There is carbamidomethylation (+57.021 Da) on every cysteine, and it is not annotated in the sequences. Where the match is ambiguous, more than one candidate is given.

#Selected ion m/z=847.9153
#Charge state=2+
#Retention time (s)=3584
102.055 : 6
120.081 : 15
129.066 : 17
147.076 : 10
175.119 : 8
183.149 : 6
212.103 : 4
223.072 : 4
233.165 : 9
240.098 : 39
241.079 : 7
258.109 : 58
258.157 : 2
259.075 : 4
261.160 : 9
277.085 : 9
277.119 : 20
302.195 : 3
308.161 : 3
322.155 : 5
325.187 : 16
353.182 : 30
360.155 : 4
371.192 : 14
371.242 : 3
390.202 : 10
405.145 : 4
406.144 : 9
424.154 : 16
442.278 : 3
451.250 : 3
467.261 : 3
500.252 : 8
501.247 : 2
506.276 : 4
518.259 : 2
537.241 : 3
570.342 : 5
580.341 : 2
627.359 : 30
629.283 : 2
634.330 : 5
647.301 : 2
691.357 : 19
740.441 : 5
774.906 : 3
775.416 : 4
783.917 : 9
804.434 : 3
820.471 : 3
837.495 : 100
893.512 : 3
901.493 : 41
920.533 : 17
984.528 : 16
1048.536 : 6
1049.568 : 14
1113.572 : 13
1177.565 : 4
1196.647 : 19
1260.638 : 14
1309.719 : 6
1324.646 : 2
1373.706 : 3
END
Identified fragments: a_1 (102.06), imm F (120.08), y_1 (175.12), b_2-H2O (240.10), b_2-NH3 (241.08), b_2 (258.11), y_2-CH4SO (258.16), y_2 (322.16), internal-PIGG (325.19), b_3-H2O (353.18), b_3 (371.19), y_3-CH4SO (371.24), internal-IFE (390.20), internal-FEM[Oxidation]-H2O (406.14), internal-FEM[Oxidation] (424.15), y_4-CH4SO (442.28), y_9++ (451.25), internal-PIGGAA (467.26), b_4-H2O (500.25), y_4 (506.28), b_4 (518.26), internal-IFEM[Oxidation] (537.24), y_7-CH4SO (627.36), y_6 (634.33), b_5 (647.30), y_7 (691.36), y_8-CH4SO (740.44), y_8 (804.43), y_9-CH4SO (837.50), y_9 (901.49), y_10-CH4SO (984.53), y_10 (1048.54), y_11-CH4SO (1113.57), y_11 (1177.57), y_12-CH4SO (1260.64), y_12 (1324.65)
First choice: EQIFEM[Oxidation]PIGGAAIM[Oxidation]R 0.99
Modifications: oxidation on M6 and oxidation on M14
Molecular formula: C73H119N19O23S2
Precursor error: -0.4 ppm
Explained intensity: 73%
Backbone bonds with an ion: 11 of 14
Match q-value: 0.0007
Protein's organism: Phaeodactylum tricornutum
Precursor neutral mass: 1693.816 Da
Order not fixed by the main ion series: E1-Q2, G10-A11, A12-I13

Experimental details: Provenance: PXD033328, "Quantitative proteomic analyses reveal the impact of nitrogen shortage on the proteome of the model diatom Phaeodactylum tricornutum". The sample was obtained from Phaeodactylum tricornutum. Experimental condition: strain: Pt1 CCMP2561; material: cells; time: 7 days. enzyme=trypsin. Peptides were fragmented with HCD and the spectra were recorded on Q Exactive HF.